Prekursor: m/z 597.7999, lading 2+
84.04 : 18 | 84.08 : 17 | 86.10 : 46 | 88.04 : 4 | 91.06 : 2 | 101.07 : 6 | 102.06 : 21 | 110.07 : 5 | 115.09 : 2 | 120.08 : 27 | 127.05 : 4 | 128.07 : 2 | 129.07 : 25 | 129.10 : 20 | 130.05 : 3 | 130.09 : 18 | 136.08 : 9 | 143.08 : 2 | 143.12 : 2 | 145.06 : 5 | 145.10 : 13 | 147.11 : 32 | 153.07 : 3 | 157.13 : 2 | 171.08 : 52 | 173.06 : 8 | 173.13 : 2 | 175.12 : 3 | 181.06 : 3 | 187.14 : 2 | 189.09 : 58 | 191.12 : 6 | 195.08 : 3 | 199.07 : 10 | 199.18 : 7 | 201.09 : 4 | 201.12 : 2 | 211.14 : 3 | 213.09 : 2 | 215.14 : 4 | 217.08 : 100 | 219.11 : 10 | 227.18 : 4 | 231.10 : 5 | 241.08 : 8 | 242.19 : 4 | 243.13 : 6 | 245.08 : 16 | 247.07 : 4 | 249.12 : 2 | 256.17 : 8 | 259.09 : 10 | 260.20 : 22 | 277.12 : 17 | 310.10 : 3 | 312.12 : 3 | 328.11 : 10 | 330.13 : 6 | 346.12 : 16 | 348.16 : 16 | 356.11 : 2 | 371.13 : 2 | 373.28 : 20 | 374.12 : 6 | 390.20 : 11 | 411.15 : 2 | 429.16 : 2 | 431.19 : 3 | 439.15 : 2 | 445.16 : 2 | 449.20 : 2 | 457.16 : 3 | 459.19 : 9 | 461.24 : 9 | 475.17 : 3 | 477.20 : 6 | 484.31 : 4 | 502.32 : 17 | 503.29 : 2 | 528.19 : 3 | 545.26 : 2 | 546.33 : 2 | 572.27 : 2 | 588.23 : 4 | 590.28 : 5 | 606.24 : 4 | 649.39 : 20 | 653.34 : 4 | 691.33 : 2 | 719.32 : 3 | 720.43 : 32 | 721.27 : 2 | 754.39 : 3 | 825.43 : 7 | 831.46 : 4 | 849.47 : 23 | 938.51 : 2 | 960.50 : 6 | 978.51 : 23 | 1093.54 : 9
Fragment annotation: y(1)+ at 147.11 | y(2)+ at 260.20 | y(3)+ at 373.28 | y(4)+ at 502.32 | y(5)+ at 649.39 | y(6)+ at 720.43 | y(7)+ at 849.47 | y(8)+ at 978.51 | y(9)+ at 1093.54 | b(2)+ at 217.08 | b(3)+ at 346.12 | b(4)+ at 475.17 | y(1)-H2O+ at 129.10 | y(1)-NH3+ at 130.09 | y(2)-H2O+ at 242.19 | y(4)-H2O+ at 484.31 | y(7)-H2O+ at 831.46 | y(8)-H2O+ at 960.50 | b(2)-H2O+ at 199.07 | b(3)-H2O+ at 328.11 | b(4)-H2O+ at 457.16 | b(5)-H2O+ at 528.19 | a(2)+ at 189.09 | int AF-CO at 191.12 | int LL-CO at 199.18 | int EA at 201.09 | int EL-CO at 215.14 | int AF at 219.11 | int LL at 227.18 | int EE-CO at 231.10 | int EE-H2O at 241.08 | int EL at 243.13 | int DE at 245.08 | int FE-CO at 249.12 | int EE at 259.09 | int FE at 277.12 | int EEA-H2O at 312.12 | int EEA at 330.13 | int EAF at 348.16 | int DEE-H2O at 356.11 | int DEE at 374.12 | int FEL at 390.20 | int DEEA at 445.16 | int AFEL at 461.24 | int EEAF at 477.20 | int FELL at 503.29 | immonium E-H2O at 84.04 | immonium K-NH3 at 84.08 | immonium L/I at 86.10 | immonium D at 88.04 | immonium E at 102.06 | immonium F at 120.08
Assignment: TDEEAFELLK - 0.99
Mass error: +3.1 ppm
Explained intensity: 76%
Source protein: Large ribosomal subunit protein uL5 (rplE, B5Y976)
Taxon: Coprothermobacter proteolyticus

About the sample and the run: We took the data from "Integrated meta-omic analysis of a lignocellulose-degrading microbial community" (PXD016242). Experimental condition: organism: SEM1b microbial consortium (Ruminiclostridium thermocellum, Coprothermobacter proteolyticus, Methanothermobacter thermautotrophicus and others); material: cells from culture; medium: spruce cellulose medium; time: 13 h. Protein digestion was performed with trypsin. Acquisition: HCD on Q Exactive.